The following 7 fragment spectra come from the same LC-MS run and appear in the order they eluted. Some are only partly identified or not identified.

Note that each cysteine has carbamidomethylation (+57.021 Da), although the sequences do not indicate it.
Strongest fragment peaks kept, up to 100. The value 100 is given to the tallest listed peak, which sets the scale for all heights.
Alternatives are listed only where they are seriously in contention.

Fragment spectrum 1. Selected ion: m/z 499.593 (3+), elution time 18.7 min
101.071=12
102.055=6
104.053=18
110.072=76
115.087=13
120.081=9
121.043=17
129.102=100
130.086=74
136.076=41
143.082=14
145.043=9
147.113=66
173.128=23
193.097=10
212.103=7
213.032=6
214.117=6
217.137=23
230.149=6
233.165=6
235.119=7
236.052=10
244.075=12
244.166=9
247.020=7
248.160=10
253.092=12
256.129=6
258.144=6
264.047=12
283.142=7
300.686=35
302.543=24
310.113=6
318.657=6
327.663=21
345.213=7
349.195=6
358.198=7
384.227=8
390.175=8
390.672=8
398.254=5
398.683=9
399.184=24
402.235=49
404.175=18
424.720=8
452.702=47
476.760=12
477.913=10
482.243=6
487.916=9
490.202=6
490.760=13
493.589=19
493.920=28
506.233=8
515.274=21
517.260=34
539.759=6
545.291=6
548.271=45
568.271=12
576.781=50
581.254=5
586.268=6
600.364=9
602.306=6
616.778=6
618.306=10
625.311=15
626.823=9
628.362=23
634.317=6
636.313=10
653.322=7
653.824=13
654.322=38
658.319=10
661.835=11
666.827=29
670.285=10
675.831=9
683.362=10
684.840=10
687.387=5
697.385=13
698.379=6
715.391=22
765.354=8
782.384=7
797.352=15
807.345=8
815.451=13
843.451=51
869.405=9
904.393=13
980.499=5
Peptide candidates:
  MIRNISQHDGPTK, probability 99%
Intensity explained: 63%
Cleavages seen: 11 of 12
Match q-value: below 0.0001
Interpreted peaks:
129.102  y1-H2O
110.072  imm H
130.086  y1-NH3
147.113  y1
843.451  b7
576.781  b10++
402.235  y4
548.271  b9++
654.322  y6
517.260  y5
666.827  b12-H2O++
493.920  precursor-NH3+++
217.137  a2
628.362  b5
715.391  b6
327.663  y6++
515.274  b4
493.589  precursor-H2O+++
104.053  imm M
625.311  b11++
697.385  b6-H2O
490.760  b8++
815.451  a7
101.071  imm Q
253.092  HD internal
568.271  b10-NH3++
248.160  y2
636.313  y6-H2O
683.362  y12++
618.306  y11-NH3++
675.831  b12++
626.823  y11++
869.405  y8
600.364  a5
384.227  y4-H2O
765.354  y7-NH3
345.213  y3
782.384  y7
358.198  b6++
482.243  b8-NH3++
349.195  b6-H2O++
539.759  b9-NH3++
256.129  GPT internal
258.144  b4++
310.113  HDG internal
230.149  y2-H2O
318.657  y6-H2O++
980.499  b8

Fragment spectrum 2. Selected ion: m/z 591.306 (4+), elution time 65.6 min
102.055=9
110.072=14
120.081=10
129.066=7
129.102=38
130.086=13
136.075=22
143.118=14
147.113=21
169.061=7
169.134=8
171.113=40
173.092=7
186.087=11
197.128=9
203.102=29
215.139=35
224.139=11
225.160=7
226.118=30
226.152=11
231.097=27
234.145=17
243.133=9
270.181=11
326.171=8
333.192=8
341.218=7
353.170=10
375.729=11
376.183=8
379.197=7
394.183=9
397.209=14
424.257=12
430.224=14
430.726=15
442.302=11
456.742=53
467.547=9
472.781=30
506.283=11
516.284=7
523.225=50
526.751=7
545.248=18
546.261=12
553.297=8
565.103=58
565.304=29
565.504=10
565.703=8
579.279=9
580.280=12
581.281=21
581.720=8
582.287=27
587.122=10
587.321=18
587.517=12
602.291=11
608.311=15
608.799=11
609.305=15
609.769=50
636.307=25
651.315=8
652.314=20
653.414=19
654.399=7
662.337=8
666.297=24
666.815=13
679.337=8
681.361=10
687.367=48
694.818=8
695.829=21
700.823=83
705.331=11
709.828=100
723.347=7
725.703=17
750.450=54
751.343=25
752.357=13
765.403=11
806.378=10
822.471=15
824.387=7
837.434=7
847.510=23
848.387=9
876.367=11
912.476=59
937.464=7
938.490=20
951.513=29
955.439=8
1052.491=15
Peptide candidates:
  AGTRTDSREDEISPPPPNPVVK, probability 99%
Intensity explained: 28%
Cleavages seen: 10 of 21
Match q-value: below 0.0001
Interpreted peaks:
709.828  b13++
700.823  b13-H2O++
750.450  y7
609.769  b11++
129.102  y1-H2O
472.781  y9++
847.510  y8
147.113  y1
545.248  b10++
130.086  y1-NH3
424.257  y8++
375.729  y7++
602.291  b6
442.302  y4
102.055  imm E
837.434  y15++
379.197  SPPP internal
129.066  b2

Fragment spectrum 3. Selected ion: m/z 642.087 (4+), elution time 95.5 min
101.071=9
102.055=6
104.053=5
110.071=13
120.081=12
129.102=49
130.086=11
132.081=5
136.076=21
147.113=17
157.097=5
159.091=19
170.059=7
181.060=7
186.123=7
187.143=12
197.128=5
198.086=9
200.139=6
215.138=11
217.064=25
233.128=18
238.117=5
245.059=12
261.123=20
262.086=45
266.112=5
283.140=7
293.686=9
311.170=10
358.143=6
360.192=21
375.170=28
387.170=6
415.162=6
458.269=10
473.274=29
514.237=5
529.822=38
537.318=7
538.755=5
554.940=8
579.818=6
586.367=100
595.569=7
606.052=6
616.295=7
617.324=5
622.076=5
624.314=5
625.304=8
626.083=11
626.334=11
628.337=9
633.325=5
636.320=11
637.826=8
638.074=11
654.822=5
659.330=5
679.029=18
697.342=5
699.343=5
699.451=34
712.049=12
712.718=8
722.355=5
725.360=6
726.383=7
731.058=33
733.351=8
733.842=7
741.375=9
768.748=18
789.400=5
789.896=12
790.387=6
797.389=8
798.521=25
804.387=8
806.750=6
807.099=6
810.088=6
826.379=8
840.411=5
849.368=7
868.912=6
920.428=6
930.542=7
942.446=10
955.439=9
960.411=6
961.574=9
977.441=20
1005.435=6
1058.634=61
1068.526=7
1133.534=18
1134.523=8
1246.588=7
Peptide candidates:
  M[+15.9949]NLGVGAYRDDNGKPYVLPSVRK, probability 99%
Intensity explained: 58%
Cleavages seen: 10 of 22
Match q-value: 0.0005
Interpreted peaks:
586.367  y5
1058.634  y9
129.102  y1-H2O
262.086  b2
529.822  y9++
699.451  y6
731.058  y20+++
473.274  PYVL internal
375.170  b3
798.521  y7
360.192  PYV internal
136.076  imm Y
261.123  PY internal
768.748  y21+++
679.029  y18+++
233.128  PY-CO internal
147.113  y1
245.059  b2-NH3
712.049  y19+++
626.334  precursor-CH4SO++++ M+1
130.086  y1-NH3
626.083  precursor-CH4SO++++
638.074  precursor-NH3++++ M+1
311.170  b3-CH4SO
198.086  b2-CH4SO
961.574  y8
293.686  y5++
637.826  precursor-NH3++++
186.123  GK internal
358.143  b3-NH3
415.162  b4-NH3
514.237  b5-NH3
104.053  imm M
157.097  GV internal

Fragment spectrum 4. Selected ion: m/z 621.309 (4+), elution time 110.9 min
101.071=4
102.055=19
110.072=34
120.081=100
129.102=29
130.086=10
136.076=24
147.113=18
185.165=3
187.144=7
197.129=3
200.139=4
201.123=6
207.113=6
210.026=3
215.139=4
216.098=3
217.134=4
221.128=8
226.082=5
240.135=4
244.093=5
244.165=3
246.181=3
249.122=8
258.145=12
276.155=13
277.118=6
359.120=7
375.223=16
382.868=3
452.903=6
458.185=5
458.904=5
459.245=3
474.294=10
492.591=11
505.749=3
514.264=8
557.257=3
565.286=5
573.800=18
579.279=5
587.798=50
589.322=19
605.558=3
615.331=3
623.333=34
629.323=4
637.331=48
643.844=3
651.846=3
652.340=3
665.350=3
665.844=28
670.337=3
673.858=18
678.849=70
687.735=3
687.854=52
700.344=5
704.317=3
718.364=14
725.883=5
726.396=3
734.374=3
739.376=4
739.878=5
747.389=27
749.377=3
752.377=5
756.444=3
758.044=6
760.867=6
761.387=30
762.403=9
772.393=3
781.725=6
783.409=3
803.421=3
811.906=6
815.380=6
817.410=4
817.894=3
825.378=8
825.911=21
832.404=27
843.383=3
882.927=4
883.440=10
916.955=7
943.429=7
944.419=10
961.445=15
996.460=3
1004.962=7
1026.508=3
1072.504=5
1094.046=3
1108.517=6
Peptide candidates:
  TTNRHRGFGFVTFENEDVVEK, probability 99%
Intensity explained: 67%
Cleavages seen: 12 of 20
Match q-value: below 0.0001
Interpreted peaks:
120.081  imm F
678.849  b12-H2O++
687.854  b12++
587.798  b10++
637.331  b11++
110.072  imm H
761.387  b13++
129.102  y1-H2O
832.404  y7
825.911  b14++
102.055  imm E
589.322  y5
147.113  y1
375.223  y3
961.445  y8
718.364  y6
276.155  y2
258.145  y2-H2O
130.086  y1-NH3
944.419  y8-NH3
474.294  y4
514.264  b9++
221.128  TF-CO internal
249.122  TF internal
1004.962  b17++
359.120  NED internal
943.429  y8-H2O
1108.517  y9
277.118  FE internal
815.380  y7-NH3
201.123  VT internal
752.377  b13-H2O++
244.093  EN internal
458.904  b12+++
579.279  b10-NH3++
700.344  y6-H2O
458.185  NEDV internal
226.082  EN-H2O internal
882.927  b15++
505.749  b9-NH3++
996.460  b17-NH3++
749.377  b6-NH3
216.098  TN internal

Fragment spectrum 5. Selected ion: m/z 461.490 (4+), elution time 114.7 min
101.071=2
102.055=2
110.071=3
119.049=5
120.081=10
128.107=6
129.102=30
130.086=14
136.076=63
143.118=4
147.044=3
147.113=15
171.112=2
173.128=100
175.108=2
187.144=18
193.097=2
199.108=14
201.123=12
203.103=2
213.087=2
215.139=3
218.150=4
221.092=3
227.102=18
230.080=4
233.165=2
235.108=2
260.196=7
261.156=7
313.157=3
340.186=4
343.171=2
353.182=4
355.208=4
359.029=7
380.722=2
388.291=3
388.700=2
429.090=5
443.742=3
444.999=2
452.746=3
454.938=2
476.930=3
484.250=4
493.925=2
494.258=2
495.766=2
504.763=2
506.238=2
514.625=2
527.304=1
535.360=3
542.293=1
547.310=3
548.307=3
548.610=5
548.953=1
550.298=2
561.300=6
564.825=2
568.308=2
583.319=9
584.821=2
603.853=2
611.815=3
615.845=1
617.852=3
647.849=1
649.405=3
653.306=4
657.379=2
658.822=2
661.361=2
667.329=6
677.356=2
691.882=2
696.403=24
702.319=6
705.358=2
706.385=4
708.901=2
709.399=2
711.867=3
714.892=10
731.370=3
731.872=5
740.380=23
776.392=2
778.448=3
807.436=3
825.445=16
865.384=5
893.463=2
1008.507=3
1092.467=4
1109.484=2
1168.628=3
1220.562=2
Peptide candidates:
  SIYGERFPDENFKLK, probability 99%
Intensity explained: 51%
Cleavages seen: 11 of 14
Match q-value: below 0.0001
Interpreted peaks:
173.128  a2
136.076  imm Y
129.102  y1-H2O
740.380  y12++
147.113  y1
130.086  y1-NH3
201.123  b2
120.081  imm F
260.196  y2
731.872  y12-NH3++
388.291  y3
778.448  y6
649.405  y5
711.867  y11++
535.360  y4
731.370  y12-H2O++
221.092  YG internal
506.238  YGER internal
380.722  y6-H2O++
102.055  imm E
494.258  y12+++ M+1
343.171  GER internal
495.766  y8++
493.925  y12+++
193.097  YG-CO internal
893.463  y7
213.087  PD internal

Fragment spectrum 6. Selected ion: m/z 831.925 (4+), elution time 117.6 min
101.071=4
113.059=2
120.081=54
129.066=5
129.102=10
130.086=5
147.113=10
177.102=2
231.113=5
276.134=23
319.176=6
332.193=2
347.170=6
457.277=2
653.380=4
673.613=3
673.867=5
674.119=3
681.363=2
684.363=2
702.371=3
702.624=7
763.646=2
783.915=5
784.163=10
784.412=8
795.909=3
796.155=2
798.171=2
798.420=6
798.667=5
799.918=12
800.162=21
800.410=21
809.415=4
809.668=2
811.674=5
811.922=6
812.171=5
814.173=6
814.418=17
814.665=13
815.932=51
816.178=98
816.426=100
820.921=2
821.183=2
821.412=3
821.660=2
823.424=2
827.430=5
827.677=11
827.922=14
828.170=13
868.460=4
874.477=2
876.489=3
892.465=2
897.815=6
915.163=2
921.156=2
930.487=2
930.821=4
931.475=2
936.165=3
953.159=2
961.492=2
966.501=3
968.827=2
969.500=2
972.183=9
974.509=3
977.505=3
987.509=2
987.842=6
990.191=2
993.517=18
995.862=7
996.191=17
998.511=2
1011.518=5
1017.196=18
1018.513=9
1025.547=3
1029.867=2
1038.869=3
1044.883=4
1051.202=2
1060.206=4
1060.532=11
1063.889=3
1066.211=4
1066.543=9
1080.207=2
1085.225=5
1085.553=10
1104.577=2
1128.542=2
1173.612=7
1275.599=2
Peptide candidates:
  AGFAGDDAPRAVFPSIVGRPRHQGVM[+15.9949]VGMGQK, probability 60%
  AGFAGDDAPRAVFPSIVGRPRHQGVMVGM[+15.9949]GQK, probability 30%
Interpreted peaks under the best match:
816.426  precursor-CH4SO++++ M+2
816.178  precursor-CH4SO++++ M+1
120.081  imm F
815.932  precursor-CH4SO++++
276.134  b3
800.162  y30++++ M+1
800.410  y30++++ M+2
993.517  y28+++
1017.196  y29+++
814.418  y31++++ M+1
827.922  b17-NH3++
814.665  y31++++ M+2
799.918  y30++++
1060.532  b31+++ M+1
827.677  precursor-NH3++++
1085.553  y31+++ M+1
129.102  y1-H2O
147.113  y1
1066.543  y30+++ M+1
814.173  y31++++
897.815  y25+++
319.176  a4
347.170  b4
827.430  y15++
130.086  y1-NH3
129.066  b2
1085.225  y31+++
868.460  y16-NH3++
1060.206  b31+++
1066.211  y30+++
101.071  a2
936.165  y26+++
974.509  y27+++
1025.547  y19++
332.193  y3
998.511  b29+++
1128.542  b12
1275.599  b13

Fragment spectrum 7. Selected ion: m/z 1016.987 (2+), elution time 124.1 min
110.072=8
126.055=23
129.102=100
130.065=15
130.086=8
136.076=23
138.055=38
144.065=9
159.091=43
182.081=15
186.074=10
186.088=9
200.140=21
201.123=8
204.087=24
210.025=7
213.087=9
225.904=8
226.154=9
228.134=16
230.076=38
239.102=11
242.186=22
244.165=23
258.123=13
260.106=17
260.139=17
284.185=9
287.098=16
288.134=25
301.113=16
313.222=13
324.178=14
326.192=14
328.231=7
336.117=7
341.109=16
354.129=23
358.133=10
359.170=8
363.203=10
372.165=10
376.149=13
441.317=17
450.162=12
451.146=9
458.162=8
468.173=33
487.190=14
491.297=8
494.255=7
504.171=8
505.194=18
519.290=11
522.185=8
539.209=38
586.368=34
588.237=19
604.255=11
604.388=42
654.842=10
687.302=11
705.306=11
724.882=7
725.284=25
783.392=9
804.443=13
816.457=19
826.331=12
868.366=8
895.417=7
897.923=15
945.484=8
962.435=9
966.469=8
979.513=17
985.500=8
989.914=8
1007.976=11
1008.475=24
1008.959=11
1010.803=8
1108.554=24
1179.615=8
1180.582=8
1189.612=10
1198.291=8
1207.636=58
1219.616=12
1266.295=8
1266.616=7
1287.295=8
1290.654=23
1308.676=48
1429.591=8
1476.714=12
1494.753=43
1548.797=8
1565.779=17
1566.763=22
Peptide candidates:
  IKAKYPDYEVTWANDGY, probability 99%
Intensity explained: 62%
Cleavages seen: 14 of 16
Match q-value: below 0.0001
Interpreted peaks:
1207.636  b10
1308.676  b11
159.091  imm W
1494.753  b12
604.388  b5
230.076  ND internal
539.209  y5
586.368  b5-H2O
468.173  y4
725.284  y6
288.134  TW internal
1008.475  precursor-NH3++
1108.554  b9
136.076  imm Y
1290.654  b11-H2O
354.129  y3
242.186  b2
200.140  KA internal
816.457  b7
505.194  PDYE internal
1565.779  b13
441.317  b4
260.139  TW-CO internal
979.513  b8
301.113  AND internal
287.098  NDG internal
182.081  y1
897.923  b15++
487.190  WAND internal
313.222  b3
258.123  WA internal
376.149  YPD internal
450.162  y4-H2O
826.331  y7
1007.976  precursor-H2O++
239.102  y2
604.255  PDYEV internal
705.306  PDYEVT internal
654.842  b11++
372.165  WAN internal
363.203  AKY internal
1189.612  b10-H2O
358.133  ANDG internal
186.088  AN internal
213.087  PD internal
783.392  b13++
451.146  y4-NH3
201.123  VT internal
359.170  TWA internal
522.185  y5-NH3
1548.797  b13-NH3
1429.591  y12
491.297  KAKY internal
336.117  y3-H2O
328.231  KAK internal

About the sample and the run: Sample source (organism): Homo sapiens. Sarkosyl-insoluble pellets dissolved in hexafluoroisopropanol, dried, reduced/alkylated in urea, digested with Lys-C then trypsin, desalted on C18/Poros R3 stage tips; label-free LC-MS/MS on Q Exactive Plus Orbitrap. Sample conditions: material: brain; extract: sarkosyl-insoluble fraction; clinical group: Parkinson's disease; method: label-free LC-MS/MS, Q Exactive Plus. For digestion, trypsin was used. For these spectra the fragmentation method was HCD.